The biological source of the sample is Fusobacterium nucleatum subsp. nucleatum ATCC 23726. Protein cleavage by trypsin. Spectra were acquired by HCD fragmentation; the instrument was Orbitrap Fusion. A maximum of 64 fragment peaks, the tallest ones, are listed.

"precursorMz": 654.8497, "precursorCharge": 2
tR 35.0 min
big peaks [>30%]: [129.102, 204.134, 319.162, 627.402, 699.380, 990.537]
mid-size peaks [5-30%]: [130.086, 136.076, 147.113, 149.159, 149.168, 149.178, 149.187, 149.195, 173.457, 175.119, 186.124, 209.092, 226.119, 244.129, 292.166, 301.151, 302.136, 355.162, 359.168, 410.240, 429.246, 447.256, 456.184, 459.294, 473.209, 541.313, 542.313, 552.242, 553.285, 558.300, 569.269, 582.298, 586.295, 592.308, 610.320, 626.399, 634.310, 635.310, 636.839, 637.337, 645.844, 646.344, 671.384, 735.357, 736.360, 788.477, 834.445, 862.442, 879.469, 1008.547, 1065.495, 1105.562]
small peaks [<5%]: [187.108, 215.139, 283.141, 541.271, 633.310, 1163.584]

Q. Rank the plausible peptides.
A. SDRNLIYKN[+0.9840]GK
Certainty: almost certain, 99%

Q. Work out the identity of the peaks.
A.
y3 319.162
y2 204.134
y1-H2O 129.102
b8 990.537
b6 699.380
b7 862.442
b9 1105.562
a6 671.384
y1 147.113
y3-H2O 301.151
b5 586.295
a7 834.445
precursor-H2O^2+ isotope 646.344
precursor-H2O^2+ 645.844
y1-NH3 130.086
y4 447.256
b5-NH3 569.269
int. YK 292.166
y2-H2O 186.124
b9^2+ 553.285
int. KN[+0.9840] 244.129
a5 558.300
b4 473.209
y4-H2O 429.246
imm Y 136.076
b3 359.168
y3-NH3 302.136
y5 610.320
b4-NH3 456.184
y2-NH3 187.108

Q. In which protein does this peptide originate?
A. phosphoribosylglycinamide formyltransferase 1 (purN, D5RFG8), residues 185 to 195.

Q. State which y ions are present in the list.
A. y1, y2, y3, y4 and y5.

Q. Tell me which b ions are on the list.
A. b3, b4, b5, b6, b7, b8 and b9.